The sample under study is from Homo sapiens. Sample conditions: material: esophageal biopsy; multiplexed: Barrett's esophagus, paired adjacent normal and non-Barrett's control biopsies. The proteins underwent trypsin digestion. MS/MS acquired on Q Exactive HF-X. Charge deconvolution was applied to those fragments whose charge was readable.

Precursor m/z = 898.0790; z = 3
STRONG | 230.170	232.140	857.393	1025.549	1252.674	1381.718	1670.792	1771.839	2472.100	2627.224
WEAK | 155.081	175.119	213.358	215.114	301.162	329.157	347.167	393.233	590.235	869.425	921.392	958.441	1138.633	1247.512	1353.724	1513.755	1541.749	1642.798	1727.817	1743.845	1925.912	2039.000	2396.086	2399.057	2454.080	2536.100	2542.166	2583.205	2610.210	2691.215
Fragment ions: 175.119 -> y1 +R; 232.140 -> y2 +G; 347.167 -> y3 +N(deam); 921.392 -> y8; 393.233 -> b1 +(tmt)-Y; 1025.549 -> b4 +C(cam)K(tmt)D; 1138.633 -> b5 +I; 1252.674 -> b6 +N; 1381.718 -> b7 +E; 1541.749 -> b8 +C(cam); 1670.792 -> b9 +E; 1771.839 -> b10 +T; 215.114 -> y2-NH3; 329.157 -> y3-H2O; 1353.724 -> a7; 1513.755 -> a8; 1642.798 -> a9; 1743.845 -> a10; 230.170 -> whole tag
Candidate sequences:
1. (tmt)-YC(cam)K(tmt)DINEC(cam)ETP(ox)GIC(cam)MN(deam)GR - favoured
2. (tmt)-YC(cam)K(tmt)DINEC(cam)ETPGIC(cam)M(ox)N(deam)GR - outside chance
From protein: Fibrillin-1 (FBN1, P35555)
Precursor neutral mass: 2691.215 Da